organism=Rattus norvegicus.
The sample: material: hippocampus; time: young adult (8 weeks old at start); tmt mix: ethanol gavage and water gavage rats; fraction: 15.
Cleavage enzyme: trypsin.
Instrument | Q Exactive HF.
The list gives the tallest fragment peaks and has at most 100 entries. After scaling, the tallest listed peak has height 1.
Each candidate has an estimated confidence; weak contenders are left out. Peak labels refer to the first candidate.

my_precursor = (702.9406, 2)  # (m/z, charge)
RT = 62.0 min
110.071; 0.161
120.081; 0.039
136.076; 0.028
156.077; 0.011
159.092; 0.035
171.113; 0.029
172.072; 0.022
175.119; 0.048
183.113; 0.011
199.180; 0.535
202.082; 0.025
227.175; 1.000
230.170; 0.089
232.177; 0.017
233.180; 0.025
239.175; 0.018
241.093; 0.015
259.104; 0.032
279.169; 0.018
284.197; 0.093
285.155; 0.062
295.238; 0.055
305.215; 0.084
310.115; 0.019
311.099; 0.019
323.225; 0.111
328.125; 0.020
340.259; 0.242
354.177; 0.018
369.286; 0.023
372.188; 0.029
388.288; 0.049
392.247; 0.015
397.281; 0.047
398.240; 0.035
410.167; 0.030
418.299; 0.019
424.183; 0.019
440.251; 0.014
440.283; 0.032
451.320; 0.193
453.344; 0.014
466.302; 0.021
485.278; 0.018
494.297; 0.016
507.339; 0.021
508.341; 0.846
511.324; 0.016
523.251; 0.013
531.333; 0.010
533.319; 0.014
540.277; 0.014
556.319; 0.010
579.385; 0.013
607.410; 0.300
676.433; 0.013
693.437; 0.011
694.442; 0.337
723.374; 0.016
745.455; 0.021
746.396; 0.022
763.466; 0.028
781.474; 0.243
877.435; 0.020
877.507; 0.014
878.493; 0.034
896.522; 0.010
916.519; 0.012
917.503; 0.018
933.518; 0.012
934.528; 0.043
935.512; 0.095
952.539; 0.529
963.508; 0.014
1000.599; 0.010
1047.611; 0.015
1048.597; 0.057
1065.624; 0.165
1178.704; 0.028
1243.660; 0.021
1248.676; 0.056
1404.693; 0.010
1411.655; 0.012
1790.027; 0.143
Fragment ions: 451.320: y1 +K(+304.21) | 508.341: y2 +G | 607.410: y3 +V | 694.442: y4 +S | 781.474: y5 +S | 952.539: y7 +GN | 1065.624: y8 +I | 533.319: y8++ | 1178.704: y9 +I | 227.175: b2 +IL | 340.259: b3 +I | 453.344: b4 +I | 676.433: y4-H2O | 763.466: y5-H2O | 877.507: y6-H2O | 878.493: y6-NH3 | 934.528: y7-H2O | 935.512: y7-NH3 | 1047.611: y8-H2O | 1048.597: y8-NH3 | 199.180: a2 | 171.113: internal IG | 172.072: internal GN | 202.082: internal NS | 241.093: internal GNS-H2O | 259.104: internal GNS | 284.197: internal IIG | 285.155: internal IGN | 372.188: internal IGNS | 397.281: internal LIIG | 398.240: internal IIGN | 305.215: cleaved tag
Candidates:
1. ILIIGNSSVGK(+304.21), probability 40%
2. LLIIGNSSVGK(+304.21), probability 40%
3. LLLIGNSSVGK(+304.21), probability 20%
These differ only by I and L, which have the same mass.
Observed mass: 1403.867 Da